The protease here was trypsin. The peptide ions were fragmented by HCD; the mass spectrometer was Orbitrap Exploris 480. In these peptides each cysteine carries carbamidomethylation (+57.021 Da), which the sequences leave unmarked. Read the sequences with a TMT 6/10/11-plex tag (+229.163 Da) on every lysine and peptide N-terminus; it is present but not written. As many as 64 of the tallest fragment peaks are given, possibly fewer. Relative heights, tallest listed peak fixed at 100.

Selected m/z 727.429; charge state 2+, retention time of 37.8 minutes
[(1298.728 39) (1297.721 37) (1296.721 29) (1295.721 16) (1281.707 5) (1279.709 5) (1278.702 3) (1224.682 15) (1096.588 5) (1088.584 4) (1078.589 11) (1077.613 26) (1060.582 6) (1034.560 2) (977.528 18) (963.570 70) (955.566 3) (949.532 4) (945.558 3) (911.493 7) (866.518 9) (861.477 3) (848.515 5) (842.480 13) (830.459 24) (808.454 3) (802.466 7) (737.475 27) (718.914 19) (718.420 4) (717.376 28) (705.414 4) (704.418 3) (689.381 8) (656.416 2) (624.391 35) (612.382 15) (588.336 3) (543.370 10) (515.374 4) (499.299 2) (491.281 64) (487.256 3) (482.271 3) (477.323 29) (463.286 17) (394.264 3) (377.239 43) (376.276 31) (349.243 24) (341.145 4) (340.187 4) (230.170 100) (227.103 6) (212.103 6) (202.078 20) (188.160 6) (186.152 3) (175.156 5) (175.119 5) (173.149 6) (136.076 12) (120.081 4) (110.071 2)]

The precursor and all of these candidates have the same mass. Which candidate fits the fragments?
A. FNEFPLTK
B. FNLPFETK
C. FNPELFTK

Option C. Matches (b and y ions) = 8 for A, 8 for B and 13 for C.

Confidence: 0.99
Labelled peaks: 120.081 = F immonium, 212.103 = NP internal, 227.103 = PE internal, 230.170 = tag ion, 340.187 = PEL internal, 341.145 = NPE internal, 349.243 = a1, 376.276 = y1, 377.239 = b1, 463.286 = a2, 477.323 = y2, 487.256 = PELF internal, 491.281 = b2, 588.336 = b3, 624.391 = y3, 689.381 = a4, 717.376 = b4, 718.420 = precursor-H2O 2+, 718.914 = precursor-NH3 2+, 737.475 = y4, 802.466 = a5, 830.459 = b5, 848.515 = y5-H2O, 866.518 = y5, 945.558 = y6-H2O, 949.532 = a6, 963.570 = y6, 977.528 = b6, 1077.613 = y7